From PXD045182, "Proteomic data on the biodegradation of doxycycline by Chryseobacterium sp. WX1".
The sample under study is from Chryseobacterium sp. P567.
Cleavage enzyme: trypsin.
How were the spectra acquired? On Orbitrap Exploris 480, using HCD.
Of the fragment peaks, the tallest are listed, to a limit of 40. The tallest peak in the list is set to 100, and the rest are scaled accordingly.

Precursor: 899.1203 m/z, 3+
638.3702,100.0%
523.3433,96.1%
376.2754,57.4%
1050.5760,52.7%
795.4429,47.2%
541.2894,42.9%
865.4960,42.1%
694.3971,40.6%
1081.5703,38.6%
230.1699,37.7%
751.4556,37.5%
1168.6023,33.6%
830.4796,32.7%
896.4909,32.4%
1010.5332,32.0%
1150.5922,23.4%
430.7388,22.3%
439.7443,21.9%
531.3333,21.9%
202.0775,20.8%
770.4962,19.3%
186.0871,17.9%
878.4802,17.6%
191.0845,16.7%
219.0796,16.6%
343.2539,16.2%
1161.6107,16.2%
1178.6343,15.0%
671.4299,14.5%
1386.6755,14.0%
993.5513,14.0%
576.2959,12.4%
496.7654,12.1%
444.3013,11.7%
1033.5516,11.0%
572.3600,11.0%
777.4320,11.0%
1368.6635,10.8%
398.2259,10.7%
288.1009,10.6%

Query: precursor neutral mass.
First m/z − 1.00728, then × 3: 2694.339 Da.

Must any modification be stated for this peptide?
Yes, record a TMT 6/10/11-plex tag on the N-terminus and a TMT 6/10/11-plex tag on K20.

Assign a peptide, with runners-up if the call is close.
- [+229.1629]-ITSYTTNASMSMQGQNIDFK[+229.1629] | 0.99

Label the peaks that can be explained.
- y1, 376.28
- y2, 523.34
- y3, 638.37
- y4, 751.46
- y5, 865.50
- y6, 993.55
- y7, 1050.58
- y8, 1178.63
- b1, 343.25
- b2, 444.30
- b3, 531.33
- b4, 694.40
- b5, 795.44
- b6, 896.49
- b7, 1010.53
- b8, 1081.57
- b9, 1168.60
- b11, 1386.68
- y7-NH3, 1033.55
- y8-NH3, 1161.61
- b5-H2O, 777.43
- b6-H2O, 878.48
- b9-H2O, 1150.59
- b11-H2O, 1368.66
- internal NA, 186.09
- internal SM-CO, 191.08
- internal SM, 219.08
- whole tag, 230.17

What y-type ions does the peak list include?
y1, y2, y3, y4, y5, y6, y7 and y8.